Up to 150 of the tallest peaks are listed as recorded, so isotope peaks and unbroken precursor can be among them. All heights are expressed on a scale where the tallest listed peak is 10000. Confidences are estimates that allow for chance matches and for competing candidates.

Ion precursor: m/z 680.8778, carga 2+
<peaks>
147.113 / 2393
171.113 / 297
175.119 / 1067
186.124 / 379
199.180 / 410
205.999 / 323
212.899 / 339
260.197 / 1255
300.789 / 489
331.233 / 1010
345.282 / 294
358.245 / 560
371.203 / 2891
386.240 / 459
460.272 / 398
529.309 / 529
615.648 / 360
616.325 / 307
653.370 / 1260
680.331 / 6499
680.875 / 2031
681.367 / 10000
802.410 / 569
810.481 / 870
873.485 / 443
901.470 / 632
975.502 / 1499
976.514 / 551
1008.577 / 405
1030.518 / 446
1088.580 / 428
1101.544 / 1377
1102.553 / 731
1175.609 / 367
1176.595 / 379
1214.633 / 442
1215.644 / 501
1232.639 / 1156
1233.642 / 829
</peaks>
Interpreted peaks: y1 = 147.113, b2 = 186.124, y2 = 260.197, y3 = 331.233, a4 = 358.245, b4 = 386.240, y4 = 460.272, precursor++ = 680.875, b8 = 802.410, b9 = 901.470, y9 = 975.502, y9 isotope = 976.514, b10 = 1030.518, y10 = 1088.580, b11 = 1101.544, b11 isotope = 1102.553, y11 = 1175.609, b12 = 1214.633, y12-NH3 = 1215.644, y12 = 1232.639, y12 isotope = 1233.642
Candidate sequences:
* KGSISNTNVEALK - confident, 99%
Modified residues: none
Chemical formula: C57H101N17O21
Monoisotopic mass: 1359.7358 Da
Share of listed intensity explained: 40%
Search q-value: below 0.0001
Protein match: Acetyl-coenzyme A thioesterase (Acot12, Q99NB7)
Location: 349-361
Protein's organism: Rattus norvegicus
Observed mass: 1359.741 Da

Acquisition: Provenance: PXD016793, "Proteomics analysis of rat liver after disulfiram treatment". Sample: Rattus norvegicus. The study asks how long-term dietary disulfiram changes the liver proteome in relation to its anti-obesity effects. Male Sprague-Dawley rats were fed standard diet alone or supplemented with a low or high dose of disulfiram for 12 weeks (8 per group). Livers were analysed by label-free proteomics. Recorded for this sample: strain: Sprague-Dawley; material: liver; treatment: disulfiram; dose: 100 mg/kg body weight; medium: standard diet; time: 12 weeks. The digestion used trypsin. Instrument: Q Exactive (fragmentation by HCD).